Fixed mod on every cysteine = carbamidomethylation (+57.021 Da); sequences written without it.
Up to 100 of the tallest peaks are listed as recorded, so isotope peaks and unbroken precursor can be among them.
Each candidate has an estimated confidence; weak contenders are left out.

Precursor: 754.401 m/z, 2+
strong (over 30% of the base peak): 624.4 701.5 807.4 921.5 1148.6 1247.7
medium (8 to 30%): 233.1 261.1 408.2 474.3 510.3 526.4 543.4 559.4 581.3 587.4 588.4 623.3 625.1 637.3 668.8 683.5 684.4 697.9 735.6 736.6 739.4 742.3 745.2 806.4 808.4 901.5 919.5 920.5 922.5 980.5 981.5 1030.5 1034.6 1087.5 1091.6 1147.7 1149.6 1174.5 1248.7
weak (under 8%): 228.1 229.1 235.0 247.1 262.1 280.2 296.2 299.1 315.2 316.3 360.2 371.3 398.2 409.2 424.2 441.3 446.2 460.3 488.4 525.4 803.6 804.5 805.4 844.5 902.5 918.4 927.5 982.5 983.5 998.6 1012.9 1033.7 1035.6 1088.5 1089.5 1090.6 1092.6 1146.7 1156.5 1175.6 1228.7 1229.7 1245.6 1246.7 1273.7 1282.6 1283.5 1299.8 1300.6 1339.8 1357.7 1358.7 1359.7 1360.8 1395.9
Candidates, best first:
1. IFVGGLNPEATEEK(+4.03): 0.99
Molecular formula: C67H102[2H]4N16O23 | Calculated mass: 1506.7868 Da | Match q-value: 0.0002 | Measured neutral mass: 1506.787 Da
Matched peaks:
280.2 y2
409.2 y3
510.3 y4
581.3 y5
807.4 y7
921.5 y8
1034.6 y9
1091.6 y10
1148.6 y11
1247.7 y12
624.4 y12^2+
697.9 y13^2+
261.1 b2
360.2 b3
474.3 b5
587.4 b6
701.5 b7
927.5 b9
998.6 b10
1228.7 b12
1357.7 b13
1229.7 y12-H2O
683.5 b7-H2O
684.4 b7-NH3
980.5 b10-H2O
233.1 a2
559.4 a6
588.4 b6 isotope
808.4 y7 isotope
922.5 y8 isotope
1035.6 y9 isotope
1092.6 y10 isotope
1149.6 y11 isotope
1248.7 y12 isotope
1358.7 b13 isotope

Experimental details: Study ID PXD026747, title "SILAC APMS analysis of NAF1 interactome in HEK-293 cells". The analysed material came from Homo sapiens. Recorded for this sample: strain: Flp-In T-REx 293; material: cells; time: 3 h induction. The protease used was trypsin. Instrument used: LTQ Orbitrap Elite. Fragment tolerance: 0.5 m/z.